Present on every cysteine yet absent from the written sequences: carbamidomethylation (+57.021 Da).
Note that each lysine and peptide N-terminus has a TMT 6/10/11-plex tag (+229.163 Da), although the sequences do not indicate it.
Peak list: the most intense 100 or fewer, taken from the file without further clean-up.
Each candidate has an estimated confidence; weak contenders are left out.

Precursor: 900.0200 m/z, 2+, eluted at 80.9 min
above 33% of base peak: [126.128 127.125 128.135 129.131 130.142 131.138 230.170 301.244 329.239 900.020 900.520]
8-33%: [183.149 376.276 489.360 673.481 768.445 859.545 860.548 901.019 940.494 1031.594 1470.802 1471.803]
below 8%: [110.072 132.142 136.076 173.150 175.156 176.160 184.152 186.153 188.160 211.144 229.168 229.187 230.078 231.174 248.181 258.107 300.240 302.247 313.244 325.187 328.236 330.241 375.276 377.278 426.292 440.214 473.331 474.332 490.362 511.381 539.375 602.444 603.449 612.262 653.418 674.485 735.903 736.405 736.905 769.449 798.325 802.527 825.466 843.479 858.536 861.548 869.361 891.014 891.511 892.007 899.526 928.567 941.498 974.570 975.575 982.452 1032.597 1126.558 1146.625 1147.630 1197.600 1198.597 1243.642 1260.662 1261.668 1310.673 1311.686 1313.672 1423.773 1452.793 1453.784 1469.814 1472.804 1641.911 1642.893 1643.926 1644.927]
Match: VPINDGN[Deamidated]GEAILK
Match confidence: 0.99
Elemental formula: C74[13C]8H137N17[15N]2O25 | Calculated mass: 1798.0242 Da | Precursor error: +0.7 ppm | Bonds covered: 12 of 12 | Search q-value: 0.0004 | Protein: Complement C3 (C3, Q2UVX4) | Protein positions: 290-302
Annotation: [(376.276, "y1"), (489.360, "y2"), (602.444, "y3"), (673.481, "y4"), (802.527, "y5"), (859.545, "y6"), (974.570, "y7"), (1031.594, "y8"), (1146.625, "y9"), (1260.662, "y10"), (1470.802, "y12"), (735.903, "y12++"), (329.239, "b1"), (426.292, "b2"), (539.375, "b3"), (653.418, "b4"), (768.445, "b5"), (825.466, "b6"), (940.494, "b7"), (1126.558, "b9"), (1197.600, "b10"), (1310.673, "b11"), (1423.773, "b12"), (1243.642, "y10-NH3"), (1452.793, "y12-H2O"), (301.244, "a1"), (511.381, "a3"), (891.014, "precursor-H2O++"), (891.511, "precursor-NH3++"), (900.020, "precursor++"), (183.149, "int(PI-CO)"), (211.144, "int(PI)"), (230.078, "int(ND)"), (258.107, "int(GEA)"), (325.187, "int(PIN)"), (440.214, "int(PIND)"), (612.262, "int(PINDGN[Deamidated])"), (230.170, "intact tag"), (126.128, "reporter ion"), (127.125, "reporter ion"), (128.135, "reporter ion"), (129.131, "reporter ion"), (130.142, "reporter ion"), (131.138, "reporter ion"), (132.142, "reporter ion isotope"), (184.152, "int(PI-CO) isotope"), (231.174, "intact tag isotope"), (302.247, "a1 isotope"), (330.241, "b1 isotope"), (377.278, "y1 isotope"), (490.362, "y2 isotope"), (603.449, "y3 isotope"), (674.485, "y4 isotope"), (736.405, "y12++ isotope"), (736.905, "y12++ 2nd isotope"), (769.449, "b5 isotope"), (860.548, "y6 isotope"), (861.548, "y6 2nd isotope"), (892.007, "precursor-NH3++ isotope"), (900.520, "precursor++ isotope"), (901.019, "precursor++ 2nd isotope"), (941.498, "b7 isotope"), (975.575, "y7 isotope"), (1032.597, "y8 isotope"), (1147.630, "y9 isotope"), (1198.597, "b10 isotope"), (1261.668, "y10 isotope"), (1311.686, "b11 isotope"), (1453.784, "y12-H2O isotope"), (1471.803, "y12 isotope"), (1472.804, "y12 2nd isotope")]

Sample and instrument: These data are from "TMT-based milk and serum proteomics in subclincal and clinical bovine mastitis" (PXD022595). This one is from Bos taurus. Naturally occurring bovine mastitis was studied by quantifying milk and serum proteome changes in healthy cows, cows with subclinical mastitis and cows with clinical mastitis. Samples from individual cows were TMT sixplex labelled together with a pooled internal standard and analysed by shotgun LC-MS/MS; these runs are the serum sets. The sample: material: serum. The peptides come from proteins digested with trypsin. Instrument of acquisition: Q Exactive.